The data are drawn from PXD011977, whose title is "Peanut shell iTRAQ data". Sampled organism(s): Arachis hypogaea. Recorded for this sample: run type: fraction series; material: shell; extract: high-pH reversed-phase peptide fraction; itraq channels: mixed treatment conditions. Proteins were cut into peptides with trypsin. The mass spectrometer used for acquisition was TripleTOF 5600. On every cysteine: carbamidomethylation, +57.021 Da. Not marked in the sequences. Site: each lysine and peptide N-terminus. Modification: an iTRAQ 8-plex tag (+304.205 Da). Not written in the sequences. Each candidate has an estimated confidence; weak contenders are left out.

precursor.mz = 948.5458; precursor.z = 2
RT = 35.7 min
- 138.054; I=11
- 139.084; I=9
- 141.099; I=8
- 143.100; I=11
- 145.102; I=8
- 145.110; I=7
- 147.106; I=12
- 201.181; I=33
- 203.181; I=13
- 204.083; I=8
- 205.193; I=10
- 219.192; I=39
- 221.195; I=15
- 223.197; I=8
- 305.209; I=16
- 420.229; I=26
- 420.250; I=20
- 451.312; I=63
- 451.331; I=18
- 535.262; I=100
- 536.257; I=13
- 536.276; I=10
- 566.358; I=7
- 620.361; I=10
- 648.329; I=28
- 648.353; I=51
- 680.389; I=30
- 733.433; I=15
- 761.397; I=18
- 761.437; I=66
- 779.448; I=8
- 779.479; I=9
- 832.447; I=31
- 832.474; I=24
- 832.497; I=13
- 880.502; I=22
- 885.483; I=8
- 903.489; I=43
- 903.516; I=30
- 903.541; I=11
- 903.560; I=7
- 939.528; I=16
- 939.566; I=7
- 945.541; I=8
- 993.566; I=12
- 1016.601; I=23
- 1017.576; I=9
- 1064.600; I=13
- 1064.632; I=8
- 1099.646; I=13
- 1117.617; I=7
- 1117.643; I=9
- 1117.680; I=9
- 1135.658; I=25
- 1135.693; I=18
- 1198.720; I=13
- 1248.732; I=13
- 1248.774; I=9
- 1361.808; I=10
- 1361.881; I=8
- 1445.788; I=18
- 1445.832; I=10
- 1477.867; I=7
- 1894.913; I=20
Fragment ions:
451.312	y1
535.262	b2
620.361	a3
648.353	b3
680.389	y3
761.437	b4
779.448	y4
832.474	b5
880.502	y5
885.483	b6-H2O
903.516	b6
939.528	prec-H2O++
1016.601	b7
1064.632	y7
1099.646	b8-H2O
1117.643	b8
1135.658	y8
1198.720	b9-H2O
1248.732	y9
1361.808	y10
1445.788	b11
Best candidate: DDLIAALTVNDK (prob. 99%)
Chemical formula: C69[13C]14H142N20[15N]2O27; Precursor error: -2.9 ppm; Share of listed intensity explained: 48%; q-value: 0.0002; Precursor neutral mass: 1895.077 Da; Residues the ladder does not order: D1-D2, N10-D11